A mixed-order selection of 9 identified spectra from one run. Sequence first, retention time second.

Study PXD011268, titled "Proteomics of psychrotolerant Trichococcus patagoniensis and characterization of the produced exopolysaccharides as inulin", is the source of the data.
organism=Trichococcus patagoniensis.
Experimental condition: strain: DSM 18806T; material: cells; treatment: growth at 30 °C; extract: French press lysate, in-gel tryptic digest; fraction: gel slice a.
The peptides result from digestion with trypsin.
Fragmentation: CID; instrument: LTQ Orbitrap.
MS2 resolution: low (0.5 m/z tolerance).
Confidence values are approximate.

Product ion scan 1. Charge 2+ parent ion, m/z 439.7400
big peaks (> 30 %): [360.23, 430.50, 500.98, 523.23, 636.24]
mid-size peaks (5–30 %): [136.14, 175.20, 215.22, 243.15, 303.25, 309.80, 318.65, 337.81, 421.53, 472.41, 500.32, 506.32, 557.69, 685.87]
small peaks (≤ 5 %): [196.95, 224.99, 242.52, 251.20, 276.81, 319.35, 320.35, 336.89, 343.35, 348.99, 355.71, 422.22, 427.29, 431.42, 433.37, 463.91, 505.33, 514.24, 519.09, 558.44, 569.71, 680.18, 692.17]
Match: EIIYGQR [99%]
Marked peaks:
mz,ion
136.14,immonium Y
175.20,y1
215.22,a2
243.15,b2
303.25,y2
318.65,y5^2
360.23,y3
430.50,parent-H2O^2
506.32,y4-NH3
523.23,y4
636.24,y5
Elution time: 16.6 minutes

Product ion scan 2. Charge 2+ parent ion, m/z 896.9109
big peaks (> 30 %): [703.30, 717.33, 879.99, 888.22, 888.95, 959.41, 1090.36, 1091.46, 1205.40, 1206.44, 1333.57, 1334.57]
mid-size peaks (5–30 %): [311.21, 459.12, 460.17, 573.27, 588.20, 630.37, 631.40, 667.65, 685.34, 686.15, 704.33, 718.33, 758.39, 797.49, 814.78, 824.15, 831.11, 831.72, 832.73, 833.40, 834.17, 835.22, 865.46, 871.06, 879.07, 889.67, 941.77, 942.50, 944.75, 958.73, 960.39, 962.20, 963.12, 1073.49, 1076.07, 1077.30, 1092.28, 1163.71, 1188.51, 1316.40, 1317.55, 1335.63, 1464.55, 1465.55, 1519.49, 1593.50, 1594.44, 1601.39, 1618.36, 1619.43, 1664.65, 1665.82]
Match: KAEMQDMQNSGNGQVR [99%]
Marked peaks:
mz,ion
311.21,b3-H2O
459.12,y4
573.27,y5
588.20,b5
630.37,y6
631.40,y6+i
685.34,b6-H2O
703.30,b6
704.33,b6+i
717.33,y7
718.33,y7+i
797.49,y14^2
831.11,y8
834.17,b7
835.22,b7+i
888.22,parent-H2O^2
942.50,y9-NH3
959.41,y9
960.39,y9+i
962.20,b8
963.12,b8+i
1073.49,y10-NH3
1090.36,y10
1091.46,y10+i
1188.51,y11-NH3
1205.40,y11
1206.44,y11+i
1316.40,b12-H2O or y12-NH3
1317.55,b12-NH3
1333.57,y12
1334.57,y12+i
1464.55,y13
1465.55,y13+i
1519.49,b14
1593.50,y14
1594.44,y14+i
1664.65,y15
1665.82,y15+i
Elution time: 12.1 minutes

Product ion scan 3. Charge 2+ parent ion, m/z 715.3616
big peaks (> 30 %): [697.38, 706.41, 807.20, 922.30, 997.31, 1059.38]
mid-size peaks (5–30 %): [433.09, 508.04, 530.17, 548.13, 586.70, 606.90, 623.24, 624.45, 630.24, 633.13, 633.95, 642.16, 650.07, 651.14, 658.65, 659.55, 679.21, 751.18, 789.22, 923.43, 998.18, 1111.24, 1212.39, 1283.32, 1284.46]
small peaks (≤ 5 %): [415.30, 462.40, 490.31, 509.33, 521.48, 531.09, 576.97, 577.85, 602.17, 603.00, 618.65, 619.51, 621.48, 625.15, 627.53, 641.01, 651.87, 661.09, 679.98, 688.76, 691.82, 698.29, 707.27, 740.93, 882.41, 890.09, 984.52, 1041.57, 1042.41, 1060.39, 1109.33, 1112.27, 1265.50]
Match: IGSIHDKMDNTAK [99%]
Marked peaks:
mz,ion
433.09,y4
508.04,b5
530.17,y9^2 or y5-H2O
548.13,y5
586.70,y10^2
623.24,b6
630.24,y11^2
642.16,b12^2
658.65,y12^2
661.09,y6-H2O
679.21,y6
706.41,parent-H2O^2
751.18,b7
789.22,y7-H2O
807.20,y7
882.41,b8
922.30,y8
923.43,y8+i
997.31,b9
998.18,b9+i
1059.38,y9
1060.39,y9+i
1212.39,b11
1265.50,b12-H2O
1283.32,b12
1284.46,b12+i
Elution time: 11.6 minutes

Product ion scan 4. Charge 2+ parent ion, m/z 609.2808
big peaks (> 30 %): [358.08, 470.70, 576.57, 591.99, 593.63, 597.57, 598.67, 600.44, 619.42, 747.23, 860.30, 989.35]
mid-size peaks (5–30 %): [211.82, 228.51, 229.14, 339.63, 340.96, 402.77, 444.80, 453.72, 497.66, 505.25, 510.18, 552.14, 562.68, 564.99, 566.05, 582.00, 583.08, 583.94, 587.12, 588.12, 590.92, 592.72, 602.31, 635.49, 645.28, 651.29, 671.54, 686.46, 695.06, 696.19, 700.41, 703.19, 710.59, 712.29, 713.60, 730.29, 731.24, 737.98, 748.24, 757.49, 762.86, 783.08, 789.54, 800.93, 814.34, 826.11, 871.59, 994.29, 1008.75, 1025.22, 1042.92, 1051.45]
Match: NNELQNSNER [99%]
Marked peaks:
mz,ion
229.14,b2
340.96,b3-NH3
358.08,b3
505.25,y4
600.44,parent-H2O^2
730.29,y6-NH3
747.23,y6
748.24,y6+i
860.30,y7
989.35,y8
1025.22,b9-H2O
Elution time: 9.0 minutes

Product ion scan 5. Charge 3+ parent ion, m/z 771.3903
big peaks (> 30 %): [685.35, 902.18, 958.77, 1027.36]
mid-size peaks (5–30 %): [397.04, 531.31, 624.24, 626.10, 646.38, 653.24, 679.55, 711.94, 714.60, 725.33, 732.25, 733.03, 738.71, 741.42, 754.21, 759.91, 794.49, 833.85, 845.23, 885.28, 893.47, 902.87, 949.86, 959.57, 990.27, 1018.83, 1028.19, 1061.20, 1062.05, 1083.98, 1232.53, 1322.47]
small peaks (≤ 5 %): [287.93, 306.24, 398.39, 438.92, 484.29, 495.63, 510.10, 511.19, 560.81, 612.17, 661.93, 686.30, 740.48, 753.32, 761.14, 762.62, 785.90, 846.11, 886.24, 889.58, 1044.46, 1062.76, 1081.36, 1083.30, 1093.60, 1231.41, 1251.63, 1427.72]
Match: VC(+57.02)HLNTC(+57.02)PVGIATQDETLRK [99%]
Marked peaks:
mz,ion
397.04,b3
510.10,b4
531.31,y9^2
624.24,b5
646.38,y5
661.93,b12^2
685.35,y18^3
714.60,y13^2
725.33,b6
738.71,y19^3
794.49,y14^2
833.85,b15^2
845.23,y15^2
885.28,b7
886.24,b7+i
902.18,y16^2
958.77,y17^2
990.27,y8
1027.36,y18^2
1044.46,y9-NH3
1081.36,b9
1251.63,b11
1322.47,b12
1427.72,y13
Elution time: 23.0 minutes

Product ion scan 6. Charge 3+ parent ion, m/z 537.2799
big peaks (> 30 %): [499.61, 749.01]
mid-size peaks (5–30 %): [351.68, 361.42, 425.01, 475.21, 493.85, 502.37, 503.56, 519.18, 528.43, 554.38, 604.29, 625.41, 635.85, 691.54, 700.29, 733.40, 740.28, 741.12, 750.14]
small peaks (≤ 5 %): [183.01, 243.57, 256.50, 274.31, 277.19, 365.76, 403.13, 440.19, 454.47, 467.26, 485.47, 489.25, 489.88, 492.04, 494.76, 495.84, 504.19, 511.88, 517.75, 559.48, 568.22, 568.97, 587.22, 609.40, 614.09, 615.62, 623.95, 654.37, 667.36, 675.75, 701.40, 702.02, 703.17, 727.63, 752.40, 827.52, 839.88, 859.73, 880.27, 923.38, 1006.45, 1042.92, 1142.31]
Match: LPEKVYFEENSVR [99%]
Marked peaks:
mz,ion
274.31,y2
365.76,b6^2
475.21,y4
499.61,y12^3
503.56,b8^2
568.22,b9^2
587.22,y5-NH3
604.29,y5
625.41,b10^2
635.85,y10^2
700.29,y11^2
733.40,y6
740.28,y12-H2O^2 or y12-NH3^2
749.01,y12^2
880.27,y7
1006.45,b8
Elution time: 25.1 minutes

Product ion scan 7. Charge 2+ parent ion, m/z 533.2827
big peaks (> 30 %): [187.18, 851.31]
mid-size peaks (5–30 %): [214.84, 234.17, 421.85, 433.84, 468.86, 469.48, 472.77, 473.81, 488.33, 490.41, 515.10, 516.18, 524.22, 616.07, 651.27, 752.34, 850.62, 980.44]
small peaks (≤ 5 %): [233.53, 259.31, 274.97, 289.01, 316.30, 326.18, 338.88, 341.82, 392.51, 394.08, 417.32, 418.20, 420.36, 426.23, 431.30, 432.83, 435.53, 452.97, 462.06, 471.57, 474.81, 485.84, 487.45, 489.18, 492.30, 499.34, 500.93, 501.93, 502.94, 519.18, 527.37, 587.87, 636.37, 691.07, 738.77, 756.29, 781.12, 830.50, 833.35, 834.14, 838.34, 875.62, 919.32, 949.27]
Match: TIVTNDFGAK [98%]
Marked peaks:
mz,ion
187.18,a2
214.84,b2
274.97,y3
473.81,y9-H2O^2
519.18,y5-H2O
524.22,parent-H2O^2
651.27,y6
752.34,y7
833.35,y8-H2O
851.31,y8
919.32,b9
Elution time: 21.6 minutes

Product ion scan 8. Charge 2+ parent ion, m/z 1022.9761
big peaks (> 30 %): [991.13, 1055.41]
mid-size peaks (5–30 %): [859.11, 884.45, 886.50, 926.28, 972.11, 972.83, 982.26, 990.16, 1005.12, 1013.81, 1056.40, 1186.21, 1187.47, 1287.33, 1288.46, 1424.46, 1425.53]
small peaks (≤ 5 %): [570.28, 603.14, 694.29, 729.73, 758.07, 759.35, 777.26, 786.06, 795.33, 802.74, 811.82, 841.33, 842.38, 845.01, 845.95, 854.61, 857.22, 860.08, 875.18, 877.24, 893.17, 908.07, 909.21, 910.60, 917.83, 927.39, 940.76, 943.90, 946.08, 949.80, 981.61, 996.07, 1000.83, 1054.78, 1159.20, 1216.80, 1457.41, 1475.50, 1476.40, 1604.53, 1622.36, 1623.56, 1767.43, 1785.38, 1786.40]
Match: TGDAEM(+15.99)HTMPTSTVFYLK [99%]
Marked peaks:
mz,ion
603.14,b6-H2O
758.07,b7
857.22,y7
859.11,b8
860.08,b8+i
886.50,y15^2
893.17,b16^2
943.90,y16^2
972.11,b9-H2O
990.16,b9
1013.81,parent-H2O^2
1055.41,y9
1056.40,y9+i
1186.21,y10
1287.33,y11
1288.46,y11+i
1424.46,y12
1425.53,y12+i
1457.41,b14-H2O
1475.50,b14
1476.40,b14+i
1604.53,b15-H2O
1622.36,b15
1623.56,b15+i
Elution time: 32.8 minutes

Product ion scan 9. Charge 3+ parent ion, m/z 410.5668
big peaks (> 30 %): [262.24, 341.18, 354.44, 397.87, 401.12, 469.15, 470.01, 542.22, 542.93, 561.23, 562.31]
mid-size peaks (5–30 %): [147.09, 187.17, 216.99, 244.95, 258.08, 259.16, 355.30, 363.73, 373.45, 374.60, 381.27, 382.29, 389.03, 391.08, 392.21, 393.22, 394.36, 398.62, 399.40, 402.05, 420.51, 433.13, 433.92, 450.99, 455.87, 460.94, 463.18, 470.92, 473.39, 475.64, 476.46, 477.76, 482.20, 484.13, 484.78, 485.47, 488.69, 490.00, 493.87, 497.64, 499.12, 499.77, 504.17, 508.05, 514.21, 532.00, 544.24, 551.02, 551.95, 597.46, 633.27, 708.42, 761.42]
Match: RAIQKEIEDK [99%]
Marked peaks:
mz,ion
147.09,y1
262.24,y2
341.18,b3
363.73,b6^2
381.27,y6^2
391.08,y3
469.15,b4
484.78,b8^2
504.17,y4
542.22,b9^2
633.27,y5
761.42,y6
Elution time: 10.0 minutes